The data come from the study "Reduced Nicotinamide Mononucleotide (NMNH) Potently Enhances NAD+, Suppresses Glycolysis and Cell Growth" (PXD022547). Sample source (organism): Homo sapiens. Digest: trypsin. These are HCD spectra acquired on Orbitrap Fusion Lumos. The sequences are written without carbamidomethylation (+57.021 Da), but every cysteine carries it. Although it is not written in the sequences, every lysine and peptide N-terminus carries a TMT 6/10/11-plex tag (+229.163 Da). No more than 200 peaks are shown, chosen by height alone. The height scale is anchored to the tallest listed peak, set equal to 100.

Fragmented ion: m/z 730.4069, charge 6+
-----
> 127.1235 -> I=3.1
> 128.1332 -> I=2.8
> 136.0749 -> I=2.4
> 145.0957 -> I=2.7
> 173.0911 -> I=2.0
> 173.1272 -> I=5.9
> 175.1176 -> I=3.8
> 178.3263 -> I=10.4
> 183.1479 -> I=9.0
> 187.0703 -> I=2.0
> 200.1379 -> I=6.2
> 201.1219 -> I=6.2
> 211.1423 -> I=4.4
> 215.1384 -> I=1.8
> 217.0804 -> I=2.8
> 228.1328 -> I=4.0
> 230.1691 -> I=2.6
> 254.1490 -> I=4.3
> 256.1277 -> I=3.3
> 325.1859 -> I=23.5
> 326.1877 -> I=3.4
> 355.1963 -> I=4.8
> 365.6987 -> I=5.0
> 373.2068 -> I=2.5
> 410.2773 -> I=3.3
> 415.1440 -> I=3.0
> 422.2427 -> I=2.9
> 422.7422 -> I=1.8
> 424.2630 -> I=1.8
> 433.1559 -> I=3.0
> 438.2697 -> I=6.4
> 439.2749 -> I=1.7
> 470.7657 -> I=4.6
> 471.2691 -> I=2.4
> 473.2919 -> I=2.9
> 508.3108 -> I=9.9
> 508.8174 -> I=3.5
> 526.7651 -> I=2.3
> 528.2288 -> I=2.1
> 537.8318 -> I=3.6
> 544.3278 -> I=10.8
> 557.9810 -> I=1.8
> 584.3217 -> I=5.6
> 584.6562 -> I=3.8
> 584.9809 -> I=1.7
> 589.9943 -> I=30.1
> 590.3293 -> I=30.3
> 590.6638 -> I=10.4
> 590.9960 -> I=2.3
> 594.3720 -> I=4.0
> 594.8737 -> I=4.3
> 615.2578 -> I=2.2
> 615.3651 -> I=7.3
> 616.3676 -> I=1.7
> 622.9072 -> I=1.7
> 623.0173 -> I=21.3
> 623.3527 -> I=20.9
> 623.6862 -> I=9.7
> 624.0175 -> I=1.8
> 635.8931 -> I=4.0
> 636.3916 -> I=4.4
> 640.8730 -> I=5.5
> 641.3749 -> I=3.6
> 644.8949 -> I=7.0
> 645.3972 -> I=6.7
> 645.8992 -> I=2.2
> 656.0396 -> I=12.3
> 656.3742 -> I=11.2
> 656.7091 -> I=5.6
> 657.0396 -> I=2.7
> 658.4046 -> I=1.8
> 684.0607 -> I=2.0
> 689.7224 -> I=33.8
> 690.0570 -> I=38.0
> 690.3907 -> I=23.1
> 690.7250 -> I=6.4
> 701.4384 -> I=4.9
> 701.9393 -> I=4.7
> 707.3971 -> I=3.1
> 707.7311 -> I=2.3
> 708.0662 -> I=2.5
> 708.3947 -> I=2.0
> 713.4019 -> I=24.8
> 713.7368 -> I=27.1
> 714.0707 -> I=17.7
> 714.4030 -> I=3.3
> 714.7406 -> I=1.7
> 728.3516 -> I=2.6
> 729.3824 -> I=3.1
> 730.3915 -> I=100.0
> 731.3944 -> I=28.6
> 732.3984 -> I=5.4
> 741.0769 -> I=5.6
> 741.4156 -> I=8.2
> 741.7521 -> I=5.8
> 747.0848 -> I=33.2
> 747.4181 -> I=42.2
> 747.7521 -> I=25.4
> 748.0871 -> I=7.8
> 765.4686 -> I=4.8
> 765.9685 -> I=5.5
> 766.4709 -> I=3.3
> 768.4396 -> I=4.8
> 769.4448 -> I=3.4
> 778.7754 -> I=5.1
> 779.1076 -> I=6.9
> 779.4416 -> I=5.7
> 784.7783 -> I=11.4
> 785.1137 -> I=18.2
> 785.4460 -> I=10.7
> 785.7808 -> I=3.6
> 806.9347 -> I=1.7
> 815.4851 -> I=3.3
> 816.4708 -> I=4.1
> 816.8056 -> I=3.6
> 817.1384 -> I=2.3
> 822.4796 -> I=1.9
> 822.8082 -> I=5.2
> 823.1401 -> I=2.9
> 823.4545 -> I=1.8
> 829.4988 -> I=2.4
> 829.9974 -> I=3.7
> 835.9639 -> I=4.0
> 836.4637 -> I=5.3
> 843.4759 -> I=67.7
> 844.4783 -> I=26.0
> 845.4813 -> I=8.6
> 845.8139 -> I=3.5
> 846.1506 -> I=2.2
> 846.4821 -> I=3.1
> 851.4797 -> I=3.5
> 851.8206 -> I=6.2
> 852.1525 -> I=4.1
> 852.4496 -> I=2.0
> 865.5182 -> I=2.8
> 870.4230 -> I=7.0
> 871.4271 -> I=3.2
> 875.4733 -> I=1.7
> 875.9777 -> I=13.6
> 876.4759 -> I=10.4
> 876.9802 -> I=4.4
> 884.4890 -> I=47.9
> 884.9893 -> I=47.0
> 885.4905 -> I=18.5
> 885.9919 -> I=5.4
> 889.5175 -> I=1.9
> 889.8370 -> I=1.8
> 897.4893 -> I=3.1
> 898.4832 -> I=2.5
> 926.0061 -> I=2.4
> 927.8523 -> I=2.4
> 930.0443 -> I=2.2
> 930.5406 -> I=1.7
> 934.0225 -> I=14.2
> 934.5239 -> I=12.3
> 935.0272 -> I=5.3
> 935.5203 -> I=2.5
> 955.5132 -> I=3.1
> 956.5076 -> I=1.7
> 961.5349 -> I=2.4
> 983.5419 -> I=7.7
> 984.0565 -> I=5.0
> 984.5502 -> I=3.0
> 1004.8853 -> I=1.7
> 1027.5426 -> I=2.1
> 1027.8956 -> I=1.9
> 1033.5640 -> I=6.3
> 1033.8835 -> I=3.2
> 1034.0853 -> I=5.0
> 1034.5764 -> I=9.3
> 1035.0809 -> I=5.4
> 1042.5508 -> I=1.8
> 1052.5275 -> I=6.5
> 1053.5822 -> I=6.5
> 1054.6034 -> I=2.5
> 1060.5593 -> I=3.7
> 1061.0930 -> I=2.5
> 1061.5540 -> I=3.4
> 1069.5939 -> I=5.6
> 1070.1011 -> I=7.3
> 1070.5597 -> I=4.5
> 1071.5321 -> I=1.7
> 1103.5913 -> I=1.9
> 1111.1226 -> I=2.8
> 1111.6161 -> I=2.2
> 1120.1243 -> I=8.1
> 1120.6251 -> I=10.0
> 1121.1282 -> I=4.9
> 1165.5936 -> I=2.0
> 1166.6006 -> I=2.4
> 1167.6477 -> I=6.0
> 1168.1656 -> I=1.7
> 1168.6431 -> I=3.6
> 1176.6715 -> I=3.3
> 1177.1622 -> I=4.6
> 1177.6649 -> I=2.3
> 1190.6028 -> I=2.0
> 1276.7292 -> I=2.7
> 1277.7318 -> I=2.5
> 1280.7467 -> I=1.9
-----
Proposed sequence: VGSAADIPINISETDLSLLTATVVPPSGREEPCLLKR (good)
Precursor mass error: -1.2 ppm; Bond coverage: 17 of 36; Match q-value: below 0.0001; From protein: Filamin-A (FLNA, P21333); Residues: 1965-2001; Order not fixed by the main ion series: V1-S3, D6-I7, P8-N10, S12-L16, P26-K36
Peak labels: 127.1235 (tag reporter); 128.1332 (tag reporter); 145.0957 (internal-TA-CO); 173.0911 (internal-TA); 173.1272 (internal-IS-CO); 175.1176 (y1); 183.1479 (internal-IP-CO); 187.0703 (internal-AD); 200.1379 (internal-IN-CO); 201.1219 (internal-IS); 211.1423 (internal-IP); 215.1384 (internal-LT); 217.0804 (internal-SE); 228.1328 (internal-IN); 230.1691 (tag ion); 325.1859 (internal-PIN); 326.1877 (internal-PIN M+1); 373.2068 (internal-TATV); 433.1559 (internal-SETD); 438.2697 (internal-IPIN); 439.2749 (internal-IPIN M+1); 473.2919 (b3); 544.3278 (b4); 589.9943 (y13^3); 590.3293 (y13^3 M+1); 590.6638 (y13^3 M+2); 590.9960 (y13^3 M+3); 615.3651 (b5); 616.3676 (b5 M+1); 623.0173 (y14^3); 623.3527 (y14^3 M+1); 623.6862 (y14^3 M+2); 624.0175 (y14^3 M+3); 656.0396 (y15^3); 656.3742 (y15^3 M+1); 656.7091 (y15^3 M+2); 657.0396 (y15^3 M+3); 689.7224 (y16^3); 690.0570 (y16^3 M+1); 690.3907 (y16^3 M+2); 690.7250 (y16^3 M+3); 713.4019 (y17^3); 713.7368 (y17^3 M+1); 714.0707 (y17^3 M+2); 714.4030 (y17^3 M+3); 747.0848 (y18^3); 747.4181 (y18^3 M+1); 747.7521 (y18^3 M+2); 748.0871 (y18^3 M+3); 784.7783 (y19^3); 785.1137 (y19^3 M+1); 785.4460 (y19^3 M+2); 785.7808 (y19^3 M+3); 815.4851 (a7); 822.4796 (y20^3); 822.8082 (y20^3 M+1); 823.1401 (y20^3 M+2); 835.9639 (y12^2); 836.4637 (y12^2 M+1); 843.4759 (b7); 844.4783 (b7 M+1); 845.4813 (b7 M+2); 846.4821 (b7 M+3); 851.4797 (y21^3); 851.8206 (y21^3 M+1); 852.1525 (y21^3 M+2); 875.9777 (y13-NH3^2); 876.4759 (y13-NH3^2 M+1); 876.9802 (y13-NH3^2 M+2); 884.4890 (y13^2); 884.9893 (y13^2 M+1); 885.4905 (y13^2 M+2); 885.9919 (y13^2 M+3); 934.0225 (y14^2); 934.5239 (y14^2 M+1); 935.0272 (y14^2 M+2); 1034.0853 (y16^2); 1061.0930 (y17-NH3^2); 1069.5939 (y17^2); 1070.1011 (y17^2 M+1); 1111.1226 (y18-H2O^2); 1111.6161 (y18-H2O^2 M+1); 1120.1243 (y18^2); 1120.6251 (y18^2 M+1); 1121.1282 (y18^2 M+2); 1167.6477 (b10); 1168.6431 (b10 M+1); 1176.6715 (y19^2); 1276.7292 (y21^2); 1280.7467 (b11)